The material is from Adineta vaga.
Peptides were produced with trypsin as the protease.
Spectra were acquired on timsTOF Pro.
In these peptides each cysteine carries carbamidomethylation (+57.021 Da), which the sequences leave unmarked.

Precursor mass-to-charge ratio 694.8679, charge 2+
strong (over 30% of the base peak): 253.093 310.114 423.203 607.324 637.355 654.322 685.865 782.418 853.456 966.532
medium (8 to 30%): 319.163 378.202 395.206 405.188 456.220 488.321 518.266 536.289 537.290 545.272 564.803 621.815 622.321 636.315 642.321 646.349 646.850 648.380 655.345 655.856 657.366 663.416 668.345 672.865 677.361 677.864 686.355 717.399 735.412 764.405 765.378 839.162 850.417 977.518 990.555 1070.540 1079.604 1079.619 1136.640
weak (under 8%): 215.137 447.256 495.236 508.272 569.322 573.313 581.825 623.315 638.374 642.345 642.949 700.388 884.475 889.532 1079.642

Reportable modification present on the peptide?
No reportable modification.

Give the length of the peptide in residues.
Residue count: 13.

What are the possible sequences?
DHGLLAKPTHGDK
Chance of being right: 99%
Alternative assignments: none

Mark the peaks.
253.09 b2; 310.11 b3; 319.16 y3; 395.21 a4; 405.19 b4-18; 423.20 b4; 456.22 y4; 518.27 b5-18; 536.29 b5; 607.32 b6; 621.82 b12^2; 622.32 b12^2 iso1; 636.32 y6-18; 637.36 y12^2; 654.32 y6; 685.87 precursor-18^2; 686.36 precursor-17^2; 717.40 b7-18; 735.41 b7; 764.41 y7-18; 765.38 y7-17; 782.42 y7; 853.46 y8; 966.53 y9; 1079.62 y10; 1136.64 y11

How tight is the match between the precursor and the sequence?
The calculated value is m/z 694.8677, and the resulting error is +0.3 ppm.

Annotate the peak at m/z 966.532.
m/z 966.532 is assigned as y9, that is, the last 9 residues (LAKPTHGDK), charge 1+.

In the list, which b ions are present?
b2, b3, b4, b5, b6, b7 and b12.

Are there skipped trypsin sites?
None were missed.